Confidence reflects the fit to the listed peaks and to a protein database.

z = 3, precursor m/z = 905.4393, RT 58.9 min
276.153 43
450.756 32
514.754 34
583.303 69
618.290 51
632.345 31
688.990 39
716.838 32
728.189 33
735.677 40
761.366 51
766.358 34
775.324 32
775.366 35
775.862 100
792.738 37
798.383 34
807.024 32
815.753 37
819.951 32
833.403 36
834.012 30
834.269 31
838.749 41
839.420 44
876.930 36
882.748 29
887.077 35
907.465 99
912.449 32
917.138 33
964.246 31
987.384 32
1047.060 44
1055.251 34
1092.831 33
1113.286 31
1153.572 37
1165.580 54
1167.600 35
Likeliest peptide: AEAHFEIHHYAGSVPYTATGWLEK
Probability correct: 0.90
Mods: none
Calculated monoisotopic mass: 2713.2925 Da
Share of listed intensity explained: 29%
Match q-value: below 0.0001
Precursor neutral mass: 2713.296 Da
Residues whose order the peaks leave open: A1-E2, A3-H4, F5-I7, H8-Y10, A11-V14, P15-T19, G20-L22, E23-K24
Fragment annotation:
276.153 → y2
583.303 → y10 2+
618.290 → b10 2+
632.345 → y5
716.838 → b13-H2O 2+
766.358 → b14-H2O 2+
775.366 → b14 2+
798.383 → b7
838.749 → y22 3+
1153.572 → y20 2+
1165.580 → y10

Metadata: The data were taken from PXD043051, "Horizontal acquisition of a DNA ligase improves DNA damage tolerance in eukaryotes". This sample is of Adineta vaga origin. Enzymatic digestion was performed using trypsin. Run on timsTOF Pro.